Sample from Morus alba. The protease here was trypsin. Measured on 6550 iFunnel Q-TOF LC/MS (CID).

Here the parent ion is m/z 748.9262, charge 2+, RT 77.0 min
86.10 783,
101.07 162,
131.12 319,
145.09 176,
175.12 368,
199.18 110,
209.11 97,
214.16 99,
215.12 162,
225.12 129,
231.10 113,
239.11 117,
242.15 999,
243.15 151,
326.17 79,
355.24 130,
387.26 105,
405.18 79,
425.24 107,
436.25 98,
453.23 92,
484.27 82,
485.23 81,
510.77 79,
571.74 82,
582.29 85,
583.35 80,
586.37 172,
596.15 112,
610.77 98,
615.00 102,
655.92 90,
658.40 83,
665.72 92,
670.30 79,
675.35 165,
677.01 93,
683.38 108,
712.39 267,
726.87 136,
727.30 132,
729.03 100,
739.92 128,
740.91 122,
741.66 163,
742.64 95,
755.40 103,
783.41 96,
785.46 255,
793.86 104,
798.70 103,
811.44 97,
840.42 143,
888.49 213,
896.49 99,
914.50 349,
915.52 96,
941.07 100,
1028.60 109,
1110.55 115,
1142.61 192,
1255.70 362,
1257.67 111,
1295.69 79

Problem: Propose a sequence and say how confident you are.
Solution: IQLDIEQAQALVR (confidence 99%)

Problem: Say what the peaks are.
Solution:
  242.15 b2
  86.10 imm. L/I
  175.12 y1
  1255.70 y11
  914.50 y8
  712.39 b6
  785.46 y7
  1142.61 y10
  586.37 y5
  355.24 b3
  225.12 b2-NH3
  739.92 precursor-H2O++
  683.38 y12-H2O++
  214.16 a2
  896.49 y8-H2O
  453.23 b4-NH3
  583.35 b5

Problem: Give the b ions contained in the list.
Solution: b2, b3, b5 and b6.

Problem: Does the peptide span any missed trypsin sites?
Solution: No site was missed.

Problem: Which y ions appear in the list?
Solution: y1, y5, y7, y8, y10 and y11.

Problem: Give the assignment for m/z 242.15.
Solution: m/z 242.15: b2, the first 2 residues (IQ), charge 1+.